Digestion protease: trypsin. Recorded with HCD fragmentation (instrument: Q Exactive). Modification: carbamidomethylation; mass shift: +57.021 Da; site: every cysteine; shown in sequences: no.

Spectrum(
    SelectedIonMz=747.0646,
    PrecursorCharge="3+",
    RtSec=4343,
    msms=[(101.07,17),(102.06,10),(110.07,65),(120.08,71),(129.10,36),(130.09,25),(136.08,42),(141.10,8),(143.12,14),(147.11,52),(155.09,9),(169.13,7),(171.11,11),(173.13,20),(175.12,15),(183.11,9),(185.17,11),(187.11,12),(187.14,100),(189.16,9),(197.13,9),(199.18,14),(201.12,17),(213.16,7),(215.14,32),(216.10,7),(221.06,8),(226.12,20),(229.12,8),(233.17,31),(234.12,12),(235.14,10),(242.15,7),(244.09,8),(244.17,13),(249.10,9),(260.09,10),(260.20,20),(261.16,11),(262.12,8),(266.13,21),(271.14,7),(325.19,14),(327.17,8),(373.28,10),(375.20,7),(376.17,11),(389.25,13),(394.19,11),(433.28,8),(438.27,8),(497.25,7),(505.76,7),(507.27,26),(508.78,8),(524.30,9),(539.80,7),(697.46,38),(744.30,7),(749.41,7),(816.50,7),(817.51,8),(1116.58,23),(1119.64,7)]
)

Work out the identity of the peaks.
imm(Q) at 101.07, imm(H) at 110.07, imm(F) at 120.08, y1-H2O at 129.10, y1-NH3 at 130.09, internal LG-CO at 143.12, y1 at 147.11, internal LG at 171.11, internal VI-CO at 185.17, y3^2 at 187.14, internal VI at 213.16, internal PQ at 226.12, internal FL-CO at 233.17, internal NF-CO at 234.12, internal QI at 242.15, b2-NH3 at 249.10, y2 at 260.20, internal FL at 261.16, internal NF at 262.12, b2 at 266.13, internal PQV at 325.19, y3 at 373.28, b5^2 at 375.20, b3-H2O at 376.17, b3 at 394.19, internal PQVI at 438.27, b7-NH3^2 at 497.25, b7^2 at 505.76, b4 at 507.27, y6 at 697.46, b5 at 749.41, y10 at 1116.58

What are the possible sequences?
#1 HQQIK(gg)NFLGSCDPQVILK | 99%

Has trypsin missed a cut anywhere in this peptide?
Missed sites: 0.

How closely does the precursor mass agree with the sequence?
+6.3 ppm, based on a calculated m/z of 747.0599.

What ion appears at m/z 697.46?
Assignment for m/z 697.46: y6, i.e. the last 6 residues (PQVILK), charge 1+.

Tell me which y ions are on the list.
y1, y2, y3, y6 and y10.